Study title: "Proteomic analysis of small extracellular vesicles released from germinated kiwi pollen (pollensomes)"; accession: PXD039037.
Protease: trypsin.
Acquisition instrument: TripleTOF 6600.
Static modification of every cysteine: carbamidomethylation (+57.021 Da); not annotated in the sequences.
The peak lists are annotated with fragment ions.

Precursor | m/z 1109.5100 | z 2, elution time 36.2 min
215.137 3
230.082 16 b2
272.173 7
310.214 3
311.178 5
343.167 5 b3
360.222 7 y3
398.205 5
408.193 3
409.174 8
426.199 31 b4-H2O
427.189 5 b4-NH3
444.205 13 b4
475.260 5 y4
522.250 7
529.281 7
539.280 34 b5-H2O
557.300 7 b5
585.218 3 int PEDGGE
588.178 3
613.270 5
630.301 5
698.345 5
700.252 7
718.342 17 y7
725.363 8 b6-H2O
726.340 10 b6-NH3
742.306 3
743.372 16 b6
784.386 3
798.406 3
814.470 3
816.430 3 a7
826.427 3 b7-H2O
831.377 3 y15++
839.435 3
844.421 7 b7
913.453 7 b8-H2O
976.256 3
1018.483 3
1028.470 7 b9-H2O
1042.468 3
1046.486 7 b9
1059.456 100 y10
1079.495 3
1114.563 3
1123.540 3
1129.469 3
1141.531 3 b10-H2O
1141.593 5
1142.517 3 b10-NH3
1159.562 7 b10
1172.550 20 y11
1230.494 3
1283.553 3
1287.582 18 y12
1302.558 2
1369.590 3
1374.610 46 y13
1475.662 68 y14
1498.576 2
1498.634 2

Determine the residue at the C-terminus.
K (lysine).

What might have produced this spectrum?
- DNLTLWTSDLPEDGGEDNVK (0.99)

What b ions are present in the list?
b2, b3, b4, b5, b6, b7, b9 and b10.

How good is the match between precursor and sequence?
theoretical_mz=1109.5109; error=-0.9 ppm.

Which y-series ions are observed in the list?
y3, y4, y7, y10, y11, y12, y13, y14 and y15.